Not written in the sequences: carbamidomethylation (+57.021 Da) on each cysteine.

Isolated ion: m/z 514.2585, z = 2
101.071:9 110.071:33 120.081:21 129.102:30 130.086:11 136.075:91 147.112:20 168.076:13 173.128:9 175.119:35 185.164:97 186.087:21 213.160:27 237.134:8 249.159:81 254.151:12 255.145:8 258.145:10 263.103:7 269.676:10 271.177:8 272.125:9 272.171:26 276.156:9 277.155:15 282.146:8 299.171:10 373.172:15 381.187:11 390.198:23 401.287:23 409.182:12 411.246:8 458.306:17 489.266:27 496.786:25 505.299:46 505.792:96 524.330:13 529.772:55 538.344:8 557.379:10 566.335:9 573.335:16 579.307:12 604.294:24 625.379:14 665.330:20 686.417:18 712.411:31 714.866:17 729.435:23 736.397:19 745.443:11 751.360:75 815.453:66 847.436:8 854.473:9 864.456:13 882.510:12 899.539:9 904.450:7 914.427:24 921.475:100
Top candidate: LYFDVNEK
Estimated probability: 99%
Theoretical neutral mass: 1026.5022 Da; Bond coverage: 7 of 7; Observed mass: 1026.502 Da; Residues the ladder does not order: none
Assignments:
y1: 147.112
y2: 276.156
y3: 390.198
y4: 489.266
y5: 604.294
y6: 751.360
y7: 914.427
b2: 277.155
y1-H2O: 129.102
y1-NH3: 130.086
y2-H2O: 258.145
y3-NH3: 373.172
a2: 249.159
imm. F: 120.081
imm. Y: 136.075

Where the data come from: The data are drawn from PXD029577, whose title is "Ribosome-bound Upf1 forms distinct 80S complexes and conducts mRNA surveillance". Origin (species): Saccharomyces cerevisiae. Sample conditions: method: Orbitrap Fusion Lumos, C-terminal FLAG tag dataset. The enzyme used for digestion was trypsin.